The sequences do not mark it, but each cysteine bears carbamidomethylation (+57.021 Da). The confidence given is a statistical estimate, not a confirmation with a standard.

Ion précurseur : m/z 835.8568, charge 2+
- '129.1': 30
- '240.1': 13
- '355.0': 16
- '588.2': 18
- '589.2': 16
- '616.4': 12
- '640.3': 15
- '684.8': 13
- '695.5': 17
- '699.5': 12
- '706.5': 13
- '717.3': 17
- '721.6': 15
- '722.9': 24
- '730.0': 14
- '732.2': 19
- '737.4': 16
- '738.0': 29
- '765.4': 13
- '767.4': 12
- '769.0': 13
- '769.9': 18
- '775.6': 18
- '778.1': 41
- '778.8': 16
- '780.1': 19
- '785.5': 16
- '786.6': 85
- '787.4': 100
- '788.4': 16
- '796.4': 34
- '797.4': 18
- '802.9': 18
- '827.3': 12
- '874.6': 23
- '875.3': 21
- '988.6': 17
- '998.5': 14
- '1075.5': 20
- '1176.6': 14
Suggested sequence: GGS[Phospho]AAATSNPHHDNVR
Match confidence: 95%
Mods: phosphorylation on S3 | Formula: C63H100N25O27P | Cleavages seen: 6 of 15 | Source protein: Mitochondrial fission factor (MFF, Q9GZY8) | Position in protein: 256-271 | Protein's organism: Homo sapiens | Order not fixed by the main ion series: G1-S3, P10-H11, H12-R16
Fragment matches:
- '129.1': 30 <?>
- '240.1': 13 <?>
- '355.0': 16 <?>
- '588.2': 18 <?>
- '589.2': 16 <?>
- '616.4': 12 <?>
- '640.3': 15 <y5>
- '684.8': 13 <?>
- '695.5': 17 <y13^2>
- '699.5': 12 <b9-H3PO4 or b14^2>
- '706.5': 13 <?>
- '717.3': 17 <?>
- '721.6': 15 <?>
- '722.9': 24 <?>
- '730.0': 14 <y14-H3PO4^2>
- '732.2': 19 <?>
- '737.4': 16 <?>
- '738.0': 29 <?>
- '765.4': 13 <?>
- '767.4': 12 <?>
- '769.0': 13 <?>
- '769.9': 18 <?>
- '775.6': 18 <?>
- '778.1': 41 <?>
- '778.8': 16 <?>
- '780.1': 19 <?>
- '785.5': 16 <?>
- '786.6': 85 <?>
- '787.4': 100 <precursor-H3PO4^2>
- '788.4': 16 <?>
- '796.4': 34 <b10-H3PO4>
- '797.4': 18 <?>
- '802.9': 18 <?>
- '827.3': 12 <?>
- '874.6': 23 <y7>
- '875.3': 21 <?>
- '988.6': 17 <y8>
- '998.5': 14 <?>
- '1075.5': 20 <y9>
- '1176.6': 14 <y10>

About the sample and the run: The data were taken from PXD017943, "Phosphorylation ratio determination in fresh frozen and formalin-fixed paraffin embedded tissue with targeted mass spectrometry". Origin (species): Homo sapiens. The instrument was Orbitrap Fusion Lumos. Expect fragment mass errors of up to 0.5 m/z.